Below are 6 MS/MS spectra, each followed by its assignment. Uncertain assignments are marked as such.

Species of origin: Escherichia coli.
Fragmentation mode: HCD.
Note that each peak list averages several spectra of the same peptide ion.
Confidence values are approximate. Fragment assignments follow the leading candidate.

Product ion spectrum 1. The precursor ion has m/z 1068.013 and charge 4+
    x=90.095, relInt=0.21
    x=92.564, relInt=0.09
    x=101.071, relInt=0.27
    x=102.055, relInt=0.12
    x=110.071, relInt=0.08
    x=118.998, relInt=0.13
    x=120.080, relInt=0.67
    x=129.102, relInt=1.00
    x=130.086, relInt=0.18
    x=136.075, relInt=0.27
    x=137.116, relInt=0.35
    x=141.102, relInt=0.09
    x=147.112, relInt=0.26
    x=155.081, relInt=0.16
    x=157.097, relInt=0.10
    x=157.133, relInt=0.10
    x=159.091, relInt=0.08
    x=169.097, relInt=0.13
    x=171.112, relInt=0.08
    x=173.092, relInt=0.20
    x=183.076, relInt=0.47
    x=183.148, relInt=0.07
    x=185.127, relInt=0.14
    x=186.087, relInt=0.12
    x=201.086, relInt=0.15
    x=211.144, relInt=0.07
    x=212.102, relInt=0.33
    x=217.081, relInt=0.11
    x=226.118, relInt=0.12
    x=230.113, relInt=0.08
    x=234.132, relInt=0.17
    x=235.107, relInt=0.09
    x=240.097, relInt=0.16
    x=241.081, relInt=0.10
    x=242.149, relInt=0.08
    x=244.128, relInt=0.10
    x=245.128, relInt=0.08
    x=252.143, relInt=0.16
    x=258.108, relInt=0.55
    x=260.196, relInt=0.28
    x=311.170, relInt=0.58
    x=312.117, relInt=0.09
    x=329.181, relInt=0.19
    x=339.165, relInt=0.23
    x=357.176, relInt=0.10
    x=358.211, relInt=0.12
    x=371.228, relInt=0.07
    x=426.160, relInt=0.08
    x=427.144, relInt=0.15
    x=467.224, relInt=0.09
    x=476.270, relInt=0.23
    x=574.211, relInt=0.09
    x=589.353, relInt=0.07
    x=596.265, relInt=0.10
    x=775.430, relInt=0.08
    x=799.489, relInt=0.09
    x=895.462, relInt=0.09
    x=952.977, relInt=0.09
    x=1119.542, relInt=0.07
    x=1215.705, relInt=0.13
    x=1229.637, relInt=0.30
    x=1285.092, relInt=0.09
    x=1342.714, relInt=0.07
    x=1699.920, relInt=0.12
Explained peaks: 147.112 = y(1) +K, 260.196 = y(2) +L, 476.270 = y(4) +SE, 589.353 = y(5) +I, 799.489 = y(7) +PL, 1215.705 = y(10) +PRY, 895.462 = y(16) 2+, 952.977 = y(17) 2+ +D, 1119.542 = y(20) 2+ +AFD, 1285.092 = y(23) 2+ +SED, 201.086 = b(2) +EA, 258.108 = b(3) +G, 357.176 = b(4) +V, 129.102 = y(1)-H2O, 130.086 = y(1)-NH3, 371.228 = y(3)-H2O, 183.076 = b(2)-H2O, 240.097 = b(3)-H2O, 339.165 = b(4)-H2O, 467.224 = b(5)-H2O, 596.265 = b(6)-H2O, 102.055 = a(1), 173.092 = a(2), 230.113 = a(3), 329.181 = a(4), 157.097 = internal GV, 157.133 = internal LA-CO, 183.148 = internal PL-CO, 185.127 = internal LA, 186.087 = internal AN, 211.144 = internal PL, 212.102 = internal NP, 217.081 = internal SE, 244.128 = internal DK, 101.071 = imm. Q, 120.080 = imm. F, 136.075 = imm. Y
Possible sequences:
1. EAGVQEADFLANVDKLSEDAFDDQCTGANPRYPLISELK | 0.90
From protein: Bifunctional aldehyde-alcohol dehydrogenase AdhE (adhE, P0A9Q7) | Residues: 817-855 | Taxon: Escherichia coli

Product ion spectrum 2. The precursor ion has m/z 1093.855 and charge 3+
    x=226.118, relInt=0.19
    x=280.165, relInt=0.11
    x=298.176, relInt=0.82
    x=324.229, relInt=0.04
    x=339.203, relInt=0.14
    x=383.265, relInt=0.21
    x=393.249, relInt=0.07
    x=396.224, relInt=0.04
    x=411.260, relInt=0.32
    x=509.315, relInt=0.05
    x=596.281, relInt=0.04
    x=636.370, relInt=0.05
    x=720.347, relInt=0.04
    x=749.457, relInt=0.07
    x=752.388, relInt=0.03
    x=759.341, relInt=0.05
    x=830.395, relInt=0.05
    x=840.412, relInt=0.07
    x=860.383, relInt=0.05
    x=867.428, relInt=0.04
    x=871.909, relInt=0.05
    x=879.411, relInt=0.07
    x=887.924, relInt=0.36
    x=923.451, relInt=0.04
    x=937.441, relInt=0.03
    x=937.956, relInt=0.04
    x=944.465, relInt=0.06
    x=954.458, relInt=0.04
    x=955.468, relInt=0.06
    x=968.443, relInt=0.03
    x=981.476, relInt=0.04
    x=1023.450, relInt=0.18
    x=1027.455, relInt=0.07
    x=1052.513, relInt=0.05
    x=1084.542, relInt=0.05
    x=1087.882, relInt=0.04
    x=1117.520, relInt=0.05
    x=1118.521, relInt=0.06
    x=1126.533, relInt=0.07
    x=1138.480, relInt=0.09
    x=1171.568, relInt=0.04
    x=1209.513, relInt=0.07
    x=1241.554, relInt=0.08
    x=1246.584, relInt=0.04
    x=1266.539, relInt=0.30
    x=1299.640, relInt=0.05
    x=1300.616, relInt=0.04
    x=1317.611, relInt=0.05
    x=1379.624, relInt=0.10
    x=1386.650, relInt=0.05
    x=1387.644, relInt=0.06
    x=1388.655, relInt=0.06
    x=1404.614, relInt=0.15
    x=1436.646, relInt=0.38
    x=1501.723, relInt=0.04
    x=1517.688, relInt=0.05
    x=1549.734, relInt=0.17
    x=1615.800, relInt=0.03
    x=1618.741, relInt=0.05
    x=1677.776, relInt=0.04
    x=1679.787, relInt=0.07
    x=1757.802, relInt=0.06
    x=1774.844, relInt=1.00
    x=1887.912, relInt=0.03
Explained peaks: 923.451 = y(9), 1171.568 = y(11) +FT, 1299.640 = y(13) +GA, 1386.650 = y(14) +S, 968.443 = b(9), 720.347 = y(7)-NH3, 1501.723 = b(30)-H2O 2+, 1087.882 = p-H2O 3+, 1387.644 = y(14) isotope, 1388.655 = y(14) 2nd isotope
Possible sequences:
1. EAEGSHIMLGAQNVDLN(deam)LSGAFTGETSAAM(ox)LK | 0.35
2. EAEGSHIMLGAQN(deam)VDLNLSGAFTGETSAAM(ox)LK | 0.25
3. TVGRVSAYEAADDGLNMTWAPMVDVSRDPR | 0.05

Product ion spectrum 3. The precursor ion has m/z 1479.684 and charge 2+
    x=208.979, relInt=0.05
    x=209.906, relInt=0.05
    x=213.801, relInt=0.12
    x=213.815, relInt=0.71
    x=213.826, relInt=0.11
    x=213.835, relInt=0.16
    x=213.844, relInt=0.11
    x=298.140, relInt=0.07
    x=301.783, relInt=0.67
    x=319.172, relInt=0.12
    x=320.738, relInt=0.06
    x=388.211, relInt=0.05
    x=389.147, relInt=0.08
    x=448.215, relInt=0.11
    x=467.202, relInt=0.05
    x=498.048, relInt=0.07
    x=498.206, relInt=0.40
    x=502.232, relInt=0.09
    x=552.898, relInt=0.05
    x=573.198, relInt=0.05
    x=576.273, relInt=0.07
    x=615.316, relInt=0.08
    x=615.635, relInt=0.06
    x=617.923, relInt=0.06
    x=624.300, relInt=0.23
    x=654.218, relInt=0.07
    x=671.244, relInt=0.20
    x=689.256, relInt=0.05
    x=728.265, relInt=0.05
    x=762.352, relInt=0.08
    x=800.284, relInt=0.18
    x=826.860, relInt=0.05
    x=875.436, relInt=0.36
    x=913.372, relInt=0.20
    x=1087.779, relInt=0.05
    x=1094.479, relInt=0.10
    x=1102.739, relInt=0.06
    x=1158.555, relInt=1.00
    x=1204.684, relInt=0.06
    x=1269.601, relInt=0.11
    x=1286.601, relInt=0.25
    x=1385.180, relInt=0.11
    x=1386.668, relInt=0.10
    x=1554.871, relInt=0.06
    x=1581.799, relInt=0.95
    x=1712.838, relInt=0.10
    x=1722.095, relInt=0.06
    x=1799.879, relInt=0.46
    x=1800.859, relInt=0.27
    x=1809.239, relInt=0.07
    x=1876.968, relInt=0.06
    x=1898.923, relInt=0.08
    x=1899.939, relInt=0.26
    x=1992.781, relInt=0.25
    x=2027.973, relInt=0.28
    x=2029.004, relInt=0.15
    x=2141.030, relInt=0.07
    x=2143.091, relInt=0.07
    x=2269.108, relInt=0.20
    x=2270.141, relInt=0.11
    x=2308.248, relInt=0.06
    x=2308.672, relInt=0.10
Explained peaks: 319.172 = y(3) +SGR, 448.215 = y(4) +E, 576.273 = y(5) +Q, 762.352 = y(6) +W, 875.436 = y(7) +L, 1158.555 = y(10) +PAD, 1286.601 = y(11) +Q, 1581.799 = y(14) +PVV, 1712.838 = y(15) +M, 1799.879 = y(16) +S, 1898.923 = y(17) +V, 2027.973 = y(18) +E, 2269.108 = y(21) +GAI, 1269.601 = y(11)-NH3, 800.284 = b(8)-H2O, 913.372 = b(9)-H2O, 1800.859 = y(16) isotope, 2029.004 = y(18) isotope, 2270.141 = y(21) isotope
Possible sequences:
1. EEMN(deam)NAGAIEVSMPVVQPADLWQESGR | 0.50
2. EEMNN(deam)AGAIEVSMPVVQPADLWQESGR | 0.50
From protein: Proline--tRNA ligase (proS, P16659) | Residues: 59-85 | Taxon: Escherichia coli

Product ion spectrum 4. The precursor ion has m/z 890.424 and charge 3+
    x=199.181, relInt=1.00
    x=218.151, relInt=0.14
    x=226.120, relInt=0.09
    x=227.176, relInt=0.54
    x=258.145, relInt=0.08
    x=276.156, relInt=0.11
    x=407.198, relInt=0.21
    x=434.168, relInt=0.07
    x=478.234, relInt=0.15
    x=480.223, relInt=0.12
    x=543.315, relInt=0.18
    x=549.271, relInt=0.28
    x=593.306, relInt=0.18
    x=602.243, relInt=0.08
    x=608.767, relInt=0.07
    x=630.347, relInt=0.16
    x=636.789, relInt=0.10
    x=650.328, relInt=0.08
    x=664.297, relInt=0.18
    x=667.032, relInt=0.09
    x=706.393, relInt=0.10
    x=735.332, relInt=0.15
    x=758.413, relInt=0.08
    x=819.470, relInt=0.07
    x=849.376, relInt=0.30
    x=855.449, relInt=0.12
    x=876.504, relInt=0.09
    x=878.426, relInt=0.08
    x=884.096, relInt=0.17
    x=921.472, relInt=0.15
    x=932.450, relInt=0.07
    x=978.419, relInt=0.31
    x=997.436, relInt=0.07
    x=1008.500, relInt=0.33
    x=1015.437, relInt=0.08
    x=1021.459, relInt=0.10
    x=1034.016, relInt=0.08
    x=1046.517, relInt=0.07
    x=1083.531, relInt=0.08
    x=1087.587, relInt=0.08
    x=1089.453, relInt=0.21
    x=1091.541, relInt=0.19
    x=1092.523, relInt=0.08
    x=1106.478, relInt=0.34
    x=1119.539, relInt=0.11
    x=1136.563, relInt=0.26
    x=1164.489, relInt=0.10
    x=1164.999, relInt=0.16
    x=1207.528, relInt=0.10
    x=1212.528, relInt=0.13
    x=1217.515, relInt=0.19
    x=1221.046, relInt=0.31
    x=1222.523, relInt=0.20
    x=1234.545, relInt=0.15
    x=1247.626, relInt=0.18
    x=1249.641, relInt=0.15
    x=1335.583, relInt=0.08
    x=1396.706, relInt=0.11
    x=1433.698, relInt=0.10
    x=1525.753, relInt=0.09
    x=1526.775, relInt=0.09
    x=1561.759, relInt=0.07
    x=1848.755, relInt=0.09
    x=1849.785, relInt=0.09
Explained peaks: 218.151 = y(2) +AK, 543.315 = y(5) +PEV, 630.347 = y(6) +S, 758.413 = y(7) +Q, 921.472 = y(8) +Y, 1008.500 = y(9) +S, 1136.563 = y(10) +Q, 1249.641 = y(11) +L, 1396.706 = y(12) +F, 1525.753 = y(13) +E, 1091.541 = y(19) 2+, 602.243 = b(5), 1119.539 = y(10)-NH3, 1526.775 = y(13) isotope
Possible sequences:
1. EDN(deam)KNAEN(deam)VKEFLQSYQSPEVAK | 0.50
2. EDN(deam)KN(deam)AENVKEFLQSYQSPEVAK | 0.40
3. EDNKN(deam)AEN(deam)VKEFLQSYQSPEVAK | 0.05
From protein: Lipoprotein 28 (nlpA, P04846) | Residues: 236-258 | Taxon: Escherichia coli

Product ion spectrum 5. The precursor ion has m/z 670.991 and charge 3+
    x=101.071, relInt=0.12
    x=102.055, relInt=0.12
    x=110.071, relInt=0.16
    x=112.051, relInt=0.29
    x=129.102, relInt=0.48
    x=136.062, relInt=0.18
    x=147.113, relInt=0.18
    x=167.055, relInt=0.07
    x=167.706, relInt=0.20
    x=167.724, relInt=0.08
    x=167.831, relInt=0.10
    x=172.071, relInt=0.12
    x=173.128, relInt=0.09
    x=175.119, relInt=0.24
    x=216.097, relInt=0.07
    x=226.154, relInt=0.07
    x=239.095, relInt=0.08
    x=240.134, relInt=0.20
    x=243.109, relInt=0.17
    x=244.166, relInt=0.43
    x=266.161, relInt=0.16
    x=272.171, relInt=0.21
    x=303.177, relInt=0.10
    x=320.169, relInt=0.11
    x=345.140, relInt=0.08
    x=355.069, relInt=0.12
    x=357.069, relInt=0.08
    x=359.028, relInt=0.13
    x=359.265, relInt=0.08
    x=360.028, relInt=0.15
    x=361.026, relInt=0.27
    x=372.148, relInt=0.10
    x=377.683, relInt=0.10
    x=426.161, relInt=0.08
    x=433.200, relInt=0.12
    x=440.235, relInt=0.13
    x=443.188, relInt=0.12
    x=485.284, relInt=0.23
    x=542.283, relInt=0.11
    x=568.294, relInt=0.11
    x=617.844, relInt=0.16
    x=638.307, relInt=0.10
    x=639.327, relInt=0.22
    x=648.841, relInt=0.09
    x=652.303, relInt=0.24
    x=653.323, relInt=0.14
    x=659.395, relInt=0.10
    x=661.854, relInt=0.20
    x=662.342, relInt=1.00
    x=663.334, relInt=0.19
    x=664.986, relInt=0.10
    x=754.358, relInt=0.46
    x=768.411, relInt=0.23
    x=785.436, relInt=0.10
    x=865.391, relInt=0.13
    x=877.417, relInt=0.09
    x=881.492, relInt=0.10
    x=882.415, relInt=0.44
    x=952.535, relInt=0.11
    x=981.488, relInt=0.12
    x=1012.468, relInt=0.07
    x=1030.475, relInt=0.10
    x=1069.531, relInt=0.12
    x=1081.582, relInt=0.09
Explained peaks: 175.119 = y(1) +R, 303.177 = y(2) +Q, 440.235 = y(3) +H, 568.294 = y(4) +Q, 639.327 = y(5) +A, 320.169 = y(5) 2+, 754.358 = y(6) +N(deam), 377.683 = y(6) 2+, 882.415 = y(7) +Q, 981.488 = y(8) +V, 877.417 = y(15) 2+, 1030.475 = b(9), 865.391 = y(7)-NH3, 433.200 = y(7)-NH3 2+, 240.134 = b(2)-H2O, 1012.468 = b(9)-H2O, 102.055 = a(1), 664.986 = p-H2O 3+, 345.140 = internal SQE, 443.188 = internal QN(deam)AQ, 101.071 = imm. Q, 110.071 = imm. H
Possible sequences:
1. EKNNSLSQEVQN(deam)AQHQR | 0.99
From protein: Cell division protein ZapB (zapB, P0AF36) | Residues: 34-50 | Taxon: Escherichia coli

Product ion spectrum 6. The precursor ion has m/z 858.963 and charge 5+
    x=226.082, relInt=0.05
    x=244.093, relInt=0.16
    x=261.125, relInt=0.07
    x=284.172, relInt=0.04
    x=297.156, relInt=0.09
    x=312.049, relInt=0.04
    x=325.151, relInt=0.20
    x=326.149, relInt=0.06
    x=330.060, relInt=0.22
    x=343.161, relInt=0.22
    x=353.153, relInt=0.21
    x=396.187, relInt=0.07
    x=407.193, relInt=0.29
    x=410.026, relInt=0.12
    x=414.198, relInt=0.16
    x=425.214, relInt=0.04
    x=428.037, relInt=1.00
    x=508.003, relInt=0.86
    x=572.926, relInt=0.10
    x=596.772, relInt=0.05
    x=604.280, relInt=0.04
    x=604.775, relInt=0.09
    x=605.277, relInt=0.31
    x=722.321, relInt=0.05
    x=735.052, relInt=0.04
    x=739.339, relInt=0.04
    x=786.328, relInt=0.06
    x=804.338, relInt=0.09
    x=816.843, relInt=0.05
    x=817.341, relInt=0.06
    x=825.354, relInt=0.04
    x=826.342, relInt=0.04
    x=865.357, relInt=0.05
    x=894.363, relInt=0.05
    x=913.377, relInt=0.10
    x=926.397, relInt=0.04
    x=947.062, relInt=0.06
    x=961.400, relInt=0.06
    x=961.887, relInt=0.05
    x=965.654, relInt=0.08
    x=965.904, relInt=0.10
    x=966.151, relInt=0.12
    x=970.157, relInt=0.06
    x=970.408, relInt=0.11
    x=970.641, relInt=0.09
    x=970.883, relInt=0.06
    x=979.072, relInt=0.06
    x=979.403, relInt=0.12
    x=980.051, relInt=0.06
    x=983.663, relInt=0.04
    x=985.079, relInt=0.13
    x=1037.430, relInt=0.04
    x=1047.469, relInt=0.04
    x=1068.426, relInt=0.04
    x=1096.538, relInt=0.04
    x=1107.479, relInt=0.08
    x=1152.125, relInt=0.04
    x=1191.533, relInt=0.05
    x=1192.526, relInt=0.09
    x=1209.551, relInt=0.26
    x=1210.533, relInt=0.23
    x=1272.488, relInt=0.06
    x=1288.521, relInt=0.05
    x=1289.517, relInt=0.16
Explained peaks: 284.172 = y(2) +HK, 826.342 = y(14) 2+, 865.357 = y(24) 3+, 894.363 = y(25) 3+ +S, 913.377 = y(26) 3+ +G, 947.062 = y(27) 3+ +T, 985.079 = y(28) 3+ +N, 244.093 = b(2) +EN, 343.161 = b(3) +V, 414.198 = b(4) +A, 739.339 = b(7) +PNN, 817.341 = y(14)-H2O 2+, 1288.521 = y(24)-H2O 2+, 226.082 = b(2)-H2O, 325.151 = b(3)-H2O, 396.187 = b(4)-H2O, 326.149 = internal PNN, 425.214 = internal PNNV
Possible sequences:
1. ENVAPNNVDNN(deam)GVNTGSGGTMLHSDGSSMNNDGM(ox)TKDEEHK | 0.40
2. ENVAPNNVDN(deam)NGVNTGSGGTMLHSDGSSMNNDGM(ox)TKDEEHK | 0.10
3. ENVAPNNVDNNGVN(deam)TGSGGTMLHSDGSSMNNDGM(ox)TKDEEHK | 0.10
4. ENVAPNNVDNNGVNTGSGGTMLHSDGSSMN(deam)NDGM(ox)TKDEEHK | 0.05